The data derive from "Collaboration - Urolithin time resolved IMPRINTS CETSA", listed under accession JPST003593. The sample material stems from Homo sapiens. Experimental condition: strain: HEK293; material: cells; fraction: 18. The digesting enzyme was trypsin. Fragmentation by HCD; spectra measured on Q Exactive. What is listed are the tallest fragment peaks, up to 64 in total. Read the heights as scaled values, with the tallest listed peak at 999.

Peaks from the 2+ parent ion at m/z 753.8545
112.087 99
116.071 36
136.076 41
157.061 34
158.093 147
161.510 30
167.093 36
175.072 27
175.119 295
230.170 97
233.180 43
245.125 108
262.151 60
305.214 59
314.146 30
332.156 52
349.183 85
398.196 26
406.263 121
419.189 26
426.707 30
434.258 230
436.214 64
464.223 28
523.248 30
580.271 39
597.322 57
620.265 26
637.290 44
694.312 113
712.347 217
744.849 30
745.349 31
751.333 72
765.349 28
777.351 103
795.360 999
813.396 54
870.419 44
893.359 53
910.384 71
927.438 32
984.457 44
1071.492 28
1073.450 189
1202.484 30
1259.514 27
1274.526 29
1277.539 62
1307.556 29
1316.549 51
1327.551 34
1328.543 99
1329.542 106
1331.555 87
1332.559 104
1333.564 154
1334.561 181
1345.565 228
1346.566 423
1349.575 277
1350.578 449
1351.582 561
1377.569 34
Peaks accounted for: 795.360: y9 | 175.119: y1 | 434.258: b1 | 712.347: b3 | 1073.450: y11 | 158.093: y1-NH3 | 406.263: a1 | 694.312: y8 | 245.125: y2-NH3 | 777.351: y9-H2O | 112.087: imm. R-NH3 | 349.183: y3 | 910.384: y10 | 436.214: y4 | 262.151: y2 | 305.214: intact tag | 597.322: b2 | 813.396: b4 | 893.359: y10-NH3 | 332.156: y3-NH3 | 870.419: b5 | 984.457: b7 | 637.290: y7 | 136.076: imm. Y | 580.271: y6 | 157.061: internal-SS-H2O | 927.438: b6 | 745.349: precursor-H2O++ 13C | 744.849: precursor-H2O++ | 523.248: y5 | 1071.492: b8 | 175.072: internal-SS | 419.189: y4-NH3 | 620.265: y7-NH3
What it could be:
  (tmtpro)-EYDTGGGSSSSR, confident, 99%
Modifications: a TMTpro tag on the N-terminus | Calculated monoisotopic mass: 1505.6919 Da | Mass error: +1.7 ppm | Explained intensity: 52% | Cleavages seen: 11 of 11 | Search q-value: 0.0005 | Source protein: RNA-binding protein 15 (RBM15, Q96T37) | Location: 111-122 | Protein's organism: Homo sapiens | Measured neutral mass: 1505.694 Da